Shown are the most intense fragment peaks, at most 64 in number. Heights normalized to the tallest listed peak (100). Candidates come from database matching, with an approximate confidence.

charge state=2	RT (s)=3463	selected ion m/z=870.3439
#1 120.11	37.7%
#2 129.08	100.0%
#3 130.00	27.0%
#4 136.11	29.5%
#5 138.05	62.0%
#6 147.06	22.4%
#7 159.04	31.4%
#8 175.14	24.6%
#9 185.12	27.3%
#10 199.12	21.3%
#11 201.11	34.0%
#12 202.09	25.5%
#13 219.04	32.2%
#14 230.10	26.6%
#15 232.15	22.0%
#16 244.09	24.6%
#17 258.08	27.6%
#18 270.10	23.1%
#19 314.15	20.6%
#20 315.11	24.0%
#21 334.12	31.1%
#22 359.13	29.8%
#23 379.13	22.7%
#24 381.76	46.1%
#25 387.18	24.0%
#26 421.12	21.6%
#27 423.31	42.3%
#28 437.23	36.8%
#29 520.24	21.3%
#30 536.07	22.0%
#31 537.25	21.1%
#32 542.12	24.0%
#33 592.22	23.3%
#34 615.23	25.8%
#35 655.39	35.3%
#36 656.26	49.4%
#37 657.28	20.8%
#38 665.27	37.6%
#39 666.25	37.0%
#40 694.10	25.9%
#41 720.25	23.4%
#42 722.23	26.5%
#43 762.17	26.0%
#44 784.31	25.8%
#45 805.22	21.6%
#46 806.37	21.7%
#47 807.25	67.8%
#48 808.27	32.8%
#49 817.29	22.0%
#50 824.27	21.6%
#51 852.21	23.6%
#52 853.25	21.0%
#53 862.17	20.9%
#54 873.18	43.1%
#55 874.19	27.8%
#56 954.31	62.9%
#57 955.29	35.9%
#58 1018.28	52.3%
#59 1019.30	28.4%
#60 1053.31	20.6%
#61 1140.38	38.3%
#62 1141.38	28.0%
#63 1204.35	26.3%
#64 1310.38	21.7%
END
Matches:
- AM[Oxidation]DSDWFSQNYM[Oxidation]GR	confident, 99%
Chemical formula: C73H102N20O26S2; Theoretical neutral mass: 1738.6716 Da; Explained intensity: 30%; Backbone bonds with an ion: 11 of 13; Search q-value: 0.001; From protein: acetyl-CoA C-acyltransferase (A0A913Y547); Residues the ladder does not order: A1-M2, F7-S8
Peak identities:
* 120.11 = immonium F
* 136.11 = immonium Y
* 159.04 = immonium W
* 175.14 = y1
* 201.11 = b2-H2O
* 219.04 = b2
* 232.15 = y2
* 334.12 = b3
* 379.13 = y3
* 421.12 = b4
* 536.07 = b5
* 542.12 = y4
* 656.26 = y5
* 657.28 = y5 13C
* 694.10 = a6
* 722.23 = b6
* 784.31 = y6
* 1018.28 = y8
* 1019.30 = y8 13C
* 1204.35 = y9

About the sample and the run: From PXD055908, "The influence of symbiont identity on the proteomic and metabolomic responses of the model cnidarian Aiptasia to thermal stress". Species of origin: Exaiptasia diaphana. Experimental condition: material: host tissue fraction (symbionts removed). Protease for the digest: trypsin. Instrument: Orbitrap Fusion Lumos; fragmentation: HCD. Low-resolution MS/MS; allow 0.5 m/z on fragment masses.